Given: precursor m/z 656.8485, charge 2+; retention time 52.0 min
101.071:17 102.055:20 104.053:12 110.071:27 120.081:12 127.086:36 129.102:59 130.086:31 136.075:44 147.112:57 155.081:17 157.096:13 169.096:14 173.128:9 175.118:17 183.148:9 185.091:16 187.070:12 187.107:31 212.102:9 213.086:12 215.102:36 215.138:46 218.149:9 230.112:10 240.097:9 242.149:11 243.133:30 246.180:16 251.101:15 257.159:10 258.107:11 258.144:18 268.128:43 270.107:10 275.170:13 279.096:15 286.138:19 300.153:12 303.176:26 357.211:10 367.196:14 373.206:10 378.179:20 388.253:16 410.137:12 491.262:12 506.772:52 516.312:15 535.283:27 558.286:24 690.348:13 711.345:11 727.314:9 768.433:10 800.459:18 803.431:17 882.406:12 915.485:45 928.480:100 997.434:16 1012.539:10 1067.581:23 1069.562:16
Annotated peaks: y1 (147.11); y2 (275.17); y3 (388.25); y4 (516.31); y7 (800.46); y8 (915.49); y9 (1012.54); y9 2+ (506.77); y10 (1069.56); y10 2+ (535.28); b2 (243.13); b3 (300.15); y1-H2O (129.10); y1-NH3 (130.09); y2-H2O (257.16); y2-NH3 (258.14); a2 (215.14); int(GPD) (270.11); immonium Q (101.07); immonium E (102.06)
Likeliest peptide: LEGPDGNIQLQK selected as M+1, 0.90
Chemical formula: C56H94N16O20; Share of listed intensity explained: 39%

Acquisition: This one is from Sparus aurata. Experimental condition: material: skin mucus; treatment: hypoxia. Protease for the digest: trypsin. Acquisition was done on Q Exactive.